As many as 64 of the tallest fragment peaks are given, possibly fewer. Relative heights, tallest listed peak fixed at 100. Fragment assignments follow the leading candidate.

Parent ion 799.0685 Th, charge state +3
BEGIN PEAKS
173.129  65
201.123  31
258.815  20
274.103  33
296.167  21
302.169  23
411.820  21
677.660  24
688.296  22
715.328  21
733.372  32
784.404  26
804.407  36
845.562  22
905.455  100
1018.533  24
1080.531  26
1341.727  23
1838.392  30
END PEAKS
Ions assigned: 733.372 [y(7)], 804.407 [y(8)], 905.455 [y(9)], 1018.533 [y(10)], 201.123 [b(2)], 302.169 [b(3)], 173.129 [a(2)], 274.103 [int TGD]
Sequences that fit:
  SLTGDPATTTITAM[Oxidation]ITATADGELK, very likely
Formula: C100H171N25O40S
Calculated monoisotopic mass: 2394.1836 Da
Precursor error: +0.0 ppm
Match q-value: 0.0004

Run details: Taxonomy: Nitrososphaera viennensis EN76. Sample conditions: strain: EN76; material: membrane fraction; medium: freshwater medium with ammonium chloride and pyruvate; setting: continuous bioreactor culture; extract: n-dodecyl-beta-D-maltoside solubilised membrane proteins, gel bands. Cleavage enzyme: trypsin. Mass spectrometer used: Q Exactive HF. Where isotope peaks gave a fragment's charge, it was converted to its singly charged m/z.